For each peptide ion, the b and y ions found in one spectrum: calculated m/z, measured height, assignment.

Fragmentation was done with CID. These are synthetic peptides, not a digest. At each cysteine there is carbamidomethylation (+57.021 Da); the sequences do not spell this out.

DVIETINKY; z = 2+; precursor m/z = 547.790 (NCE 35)
182.081   334 = y1
215.103   227 = b2
310.176   86 = y2
328.187   141 = b3
424.219   183 = y3
440.742   243 = y7++
457.229   596 = b4
457.253   596 = b8++
490.277   4 = y8++
537.303   95 = y4
558.277   56 = b5
638.351   210 = y5
671.361   166 = b6
767.393   395 = y6
785.404   137 = b7
880.477   451 = y7
913.499   1000 = b8
979.546   1 = y8

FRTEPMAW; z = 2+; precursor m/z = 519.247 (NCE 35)
205.097   406 = y1
276.134   204 = y2
304.177   23 = b2
316.164   4 = b5++
381.684   5 = b6++
405.224   9 = b3
407.175   12 = y3
417.202   148 = b7++
504.228   195 = y4
534.267   181 = b4
631.320   15 = b5
633.270   6 = y5
734.318   18 = y6
762.360   319 = b6
833.397   1000 = b7
890.419   2 = y7

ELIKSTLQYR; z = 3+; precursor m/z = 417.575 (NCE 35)
169.595   4 = y2++
175.119   18 = y1
233.624   126 = y3++
243.134   12 = b2
286.176   1 = b5++
290.166   155 = y4++
336.700   51 = b6++
338.182   382 = y2
340.690   8 = y5++
356.218   3 = b3
384.206   456 = y6++
393.242   18 = b7++
448.253   510 = y7++
457.271   3 = b8++
466.241   1000 = y3
504.795   177 = y8++
561.338   5 = y9++
571.345   1 = b5
579.325   169 = y4
672.393   4 = b6
680.373   2 = y5
767.405   94 = y6
785.477   6 = b7
895.500   6 = y7

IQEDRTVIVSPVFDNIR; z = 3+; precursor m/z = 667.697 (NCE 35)
242.150   31 = b2
259.140   2 = y4++
288.203   11 = y2
332.674   8 = y5++
371.193   12 = b3
372.188   5 = b6++
382.208   20 = y6++
402.246   143 = y3
421.722   103 = b7++
430.735   749 = y7++
474.251   436 = y8++
478.264   251 = b8++
486.219   14 = b4
517.273   125 = y4
523.785   57 = y9++
527.798   384 = b9++
571.314   723 = b10++
580.327   121 = y10++
619.841   84 = b11++
629.861   53 = y11++
642.321   33 = b5
664.341   17 = y5
680.385   9 = y12++
742.909   39 = b13++
743.368   78 = b6
758.436   22 = y13++
763.410   119 = y6
800.422   54 = b14++
815.949   29 = y14++
842.437   200 = b7
857.444   31 = b15++
860.462   1000 = y7
880.471   361 = y15++
913.986   26 = b16++
944.500   33 = y16++
947.495   442 = y8
955.521   197 = b8
1046.563   115 = y9
1054.589   228 = b9
1141.621   251 = b10
1159.647   25 = y10
1238.674   5 = b11
1258.715   2 = y11
1337.742   2 = b12

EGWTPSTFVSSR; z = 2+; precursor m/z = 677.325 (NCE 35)
262.151   23 = y2
349.183   103 = y3
373.151   62 = b3
392.203   4 = y7++
440.730   82 = y8++
448.251   156 = y4
474.198   152 = b4
491.254   82 = y9++
571.251   14 = b5
584.293   55 = y10++
595.320   83 = y5
658.283   16 = b6
696.367   40 = y6
759.331   14 = b7
783.400   43 = y7
880.452   1000 = y8
906.399   34 = b8
981.500   217 = y9
1005.468   51 = b9
1092.500   156 = b10
1167.579   3 = y10
1179.532   18 = b11

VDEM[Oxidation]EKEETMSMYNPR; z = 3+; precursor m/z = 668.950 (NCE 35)
193.611   3 = y3++
215.103   38 = b2
272.172   179 = y2
275.143   17 = y4++
344.145   70 = b3
374.663   45 = b6++
384.179   69 = y6++
386.215   208 = y3
439.184   78 = b7++
449.699   91 = y7++
491.181   112 = b4
500.223   57 = y8++
549.278   1000 = y4
554.229   341 = b9++
619.749   367 = b10++
620.223   193 = b5
680.318   302 = y5
693.313   25 = y11++
728.786   265 = b12++
748.318   63 = b6
767.350   646 = y6
810.317   227 = b13++
831.352   131 = y13++
867.339   371 = b14++
877.361   48 = b7
895.873   168 = y14++
898.391   141 = y7
915.865   81 = b15++
953.387   81 = y15++
999.439   38 = y8
1006.403   71 = b8
1107.451   145 = b9
1128.481   9 = y9
1238.492   35 = b10
1325.524   27 = b11

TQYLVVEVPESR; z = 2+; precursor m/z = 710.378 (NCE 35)
230.114   76 = b2
262.151   66 = y2
391.194   10 = y3
393.177   105 = b3
408.217   1 = y7++
457.751   1 = y8++
488.246   1000 = y4
506.261   149 = b4
514.293   5 = y9++
587.315   508 = y5
595.824   30 = y10++
605.329   406 = b5
704.398   5 = b6
716.357   124 = y6
815.426   802 = y7
833.440   267 = b7
914.494   425 = y8
932.509   642 = b8
1027.578   140 = y9
1029.562   9 = b9
1158.604   42 = b10
1190.642   266 = y10
1245.636   45 = b11

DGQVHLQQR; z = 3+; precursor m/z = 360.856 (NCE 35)
152.092   4 = y2++
173.056   65 = b2
175.119   18 = y1
216.122   24 = y3++
269.124   12 = b5++
272.664   80 = y4++
301.114   102 = b3
303.178   145 = y2
341.193   612 = y5++
389.696   9 = b7++
390.727   1000 = y6++
400.183   12 = b4
431.236   64 = y3
453.725   6 = b8++
454.757   158 = y7++
483.267   507 = y8++
537.242   14 = b5
544.320   57 = y4
650.326   1 = b6
681.379   5 = y5
778.384   1 = b7
780.448   1 = y6

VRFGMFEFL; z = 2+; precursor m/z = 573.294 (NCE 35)
256.177   95 = b2
279.170   312 = y2
296.157   1 = b5++
369.691   8 = b6++
403.245   15 = b3
408.213   41 = y3
434.213   77 = b7++
460.267   17 = b4
507.747   1000 = b8++
523.760   3 = y8++
555.281   142 = y4
591.307   160 = b5
686.322   11 = y5
738.376   165 = b6
743.343   5 = y6
867.418   596 = b7
890.412   144 = y7
1014.487   239 = b8
1046.513   3 = y8

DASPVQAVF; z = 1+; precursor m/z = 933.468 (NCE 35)
265.155   1 = y2
274.103   1 = b3
336.192   1 = y3
371.156   1 = b4
464.250   27 = y4
470.225   11 = b5
563.319   8 = y5
598.283   47 = b6
660.372   157 = y6
669.320   201 = b7
747.404   79 = y7
768.389   1000 = b8
818.441   5 = y8

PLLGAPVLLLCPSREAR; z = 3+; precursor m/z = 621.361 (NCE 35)
175.119   1 = y1
211.144   56 = b2
246.156   16 = y2
266.154   1 = y4++
324.228   27 = b3
358.196   1 = y6++
375.199   1 = y3
381.250   6 = b4
438.211   3 = y7++
452.287   30 = b5
494.753   4 = y8++
549.340   2 = b6
551.295   9 = y9++
607.837   4 = y10++
648.408   1 = b7
657.372   5 = y11++
705.898   126 = y12++
715.385   1 = y6
741.417   55 = y13++
744.442   2 = b14++
761.492   3 = b8
769.927   433 = y14++
808.963   34 = b15++
826.469   1000 = y15++
844.482   1 = b16++
874.576   3 = b9
875.415   2 = y7
883.011   126 = y16++
987.660   1 = b10
988.499   1 = y8
1147.691   1 = b11
1214.667   1 = y10
1331.776   1 = b13

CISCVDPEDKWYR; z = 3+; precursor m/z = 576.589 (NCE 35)
175.119   23 = y1
274.122   120 = b2
326.682   15 = y4++
338.182   14 = y2
361.154   31 = b3
384.195   15 = y5++
497.243   757 = y7++
521.185   12 = b4
524.262   26 = y3
554.757   102 = y8++
604.291   53 = y9++
620.253   26 = b5
652.357   35 = y4
684.306   68 = y10++
695.792   9 = b11++
727.822   1000 = y11++
735.280   121 = b6
767.383   9 = y5
777.324   12 = b12++
784.364   16 = y12++
832.333   4 = b7
896.426   7 = y6
961.375   5 = b8
993.479   49 = y7
1076.402   5 = b9
1108.506   2 = y8

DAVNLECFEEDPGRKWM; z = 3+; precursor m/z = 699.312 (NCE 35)
187.071   1 = b2
286.140   83 = b3
336.138   4 = y2
339.181   1 = y5++
387.708   115 = y6++
400.183   35 = b4
445.221   23 = y7++
464.233   2 = y3
509.742   20 = y8++
513.267   97 = b5
574.264   23 = y9++
620.334   6 = y4
642.309   42 = b6
647.798   54 = y10++
677.355   12 = y5
727.813   140 = y11++
774.408   108 = y6
792.334   938 = y12++
802.340   6 = b7
816.852   3 = b14++
848.877   515 = y13++
880.899   3 = b15++
889.435   9 = y7
905.898   1000 = y14++
949.408   6 = b8
955.432   500 = y15++
990.951   16 = y16++
1018.477   2 = y8
1078.451   4 = b9
1147.520   1 = y9
1207.494   5 = b10
1294.589   1 = y10
1322.521   12 = b11
1419.573   1 = b12
1454.619   1 = y11
1476.595   1 = b13
1632.696   1 = b14

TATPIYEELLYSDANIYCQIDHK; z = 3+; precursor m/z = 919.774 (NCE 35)
274.140   44 = b3
284.172   52 = y2
399.199   41 = y3
400.690   8 = y6++
482.221   49 = y7++
484.277   65 = b5
512.283   46 = y4
640.341   33 = y5
647.340   20 = b6
688.817   120 = y11++
732.333   163 = y12++
776.383   202 = b7
800.372   78 = y6
870.406   133 = y14++
905.425   183 = b8
926.949   54 = y15++
963.435   75 = y7
991.470   99 = y16++
1018.509   34 = b9
1055.991   81 = y17++
1131.593   52 = b10
1190.562   10 = y9
1261.599   53 = y10
1294.656   1000 = b11
1306.105   57 = b22++
1381.689   33 = b12
1794.880   8 = b16
1852.890   4 = y15